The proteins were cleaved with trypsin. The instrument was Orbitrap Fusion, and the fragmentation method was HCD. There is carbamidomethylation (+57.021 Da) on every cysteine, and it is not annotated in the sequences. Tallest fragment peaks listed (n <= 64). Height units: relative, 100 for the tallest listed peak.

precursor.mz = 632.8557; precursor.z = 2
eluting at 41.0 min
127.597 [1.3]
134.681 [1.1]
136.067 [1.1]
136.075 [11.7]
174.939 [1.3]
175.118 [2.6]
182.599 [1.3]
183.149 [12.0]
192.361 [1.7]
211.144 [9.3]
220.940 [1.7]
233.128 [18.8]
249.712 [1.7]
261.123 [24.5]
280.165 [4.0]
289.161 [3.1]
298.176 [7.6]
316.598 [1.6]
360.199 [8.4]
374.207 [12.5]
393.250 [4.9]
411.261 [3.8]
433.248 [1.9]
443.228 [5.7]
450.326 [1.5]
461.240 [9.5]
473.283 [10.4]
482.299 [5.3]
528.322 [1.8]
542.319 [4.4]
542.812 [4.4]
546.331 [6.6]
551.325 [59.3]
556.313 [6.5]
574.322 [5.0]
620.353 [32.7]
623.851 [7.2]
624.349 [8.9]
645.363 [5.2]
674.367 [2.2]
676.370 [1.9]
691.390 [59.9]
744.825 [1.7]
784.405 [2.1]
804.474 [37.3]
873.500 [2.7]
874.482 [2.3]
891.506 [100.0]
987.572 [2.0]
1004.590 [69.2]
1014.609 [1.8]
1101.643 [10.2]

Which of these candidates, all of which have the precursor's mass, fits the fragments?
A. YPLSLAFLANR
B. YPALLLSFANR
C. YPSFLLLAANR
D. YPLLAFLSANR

Choose A, YPLSLAFLANR.

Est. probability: 99%
Ion assignments:
y1 +R	175.12
y2 +N	289.16
y3 +A	360.20
y4 +L	473.28
y5 +F	620.35
y6 +A	691.39
y7 +L	804.47
y8 +S	891.51
y9 +L	1004.59
y10 +P	1101.64
y10^2	551.33
b2 +YP	261.12
b3 +L	374.21
b4 +S	461.24
b5 +L	574.32
b6 +A	645.36
y6-NH3	674.37
y8-H2O	873.50
y8-NH3	874.48
y9-NH3	987.57
y10-H2O^2	542.32
y10-NH3^2	542.81
b4-H2O	443.23
b5-H2O	556.31
a2	233.13
a4	433.25
a5	546.33
prec-H2O^2	623.85
prec-NH3^2	624.35
int PL-CO	183.15
int PL	211.14
int PLS-H2O	280.17
int PLS	298.18
int PLSL	411.26
int PLSLA	482.30
Y immonium	136.08